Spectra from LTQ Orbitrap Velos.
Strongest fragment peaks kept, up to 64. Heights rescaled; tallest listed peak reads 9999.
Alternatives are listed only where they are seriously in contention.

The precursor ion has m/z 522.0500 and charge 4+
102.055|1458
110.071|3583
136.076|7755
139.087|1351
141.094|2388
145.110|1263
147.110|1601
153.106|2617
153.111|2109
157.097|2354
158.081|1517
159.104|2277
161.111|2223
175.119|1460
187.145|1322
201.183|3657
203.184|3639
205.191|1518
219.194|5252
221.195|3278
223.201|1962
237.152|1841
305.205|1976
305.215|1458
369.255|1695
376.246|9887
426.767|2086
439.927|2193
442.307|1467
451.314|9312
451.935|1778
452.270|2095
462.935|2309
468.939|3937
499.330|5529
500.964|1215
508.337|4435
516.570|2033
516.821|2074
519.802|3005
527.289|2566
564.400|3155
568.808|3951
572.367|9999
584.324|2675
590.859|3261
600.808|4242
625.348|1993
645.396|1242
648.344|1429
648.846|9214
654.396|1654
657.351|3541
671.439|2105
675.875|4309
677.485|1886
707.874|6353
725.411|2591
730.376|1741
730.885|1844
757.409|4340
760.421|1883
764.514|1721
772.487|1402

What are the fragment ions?
451.314 y1 +K(itraq8), 508.337 y2 +G, 645.396 y3 +H, 760.421 y4 +D, 527.289 y7++ +GHV, 600.808 y8++ +M(ox), 657.351 y9++ +I, 707.874 y10++ +T, 757.409 y11++ +V, 376.246 b1 +(itraq8)-A, 572.367 b3 +PV, 671.439 b4 +V, 772.487 b5 +T, 568.808 y8-CH4SO++, 625.348 y9-CH4SO++, 648.344 y9-H2O++, 648.846 y9-NH3++, 675.875 y10-CH4SO++, 725.411 y11-CH4SO++, 110.071 Imm-H, 305.215 tag ion

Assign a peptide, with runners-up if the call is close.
{"(itraq8)-APVVTIM(ox)GHVDHGK(itraq8)": "99%"}

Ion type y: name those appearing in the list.
y1, y2, y3, y4, y7, y8, y9, y10 and y11.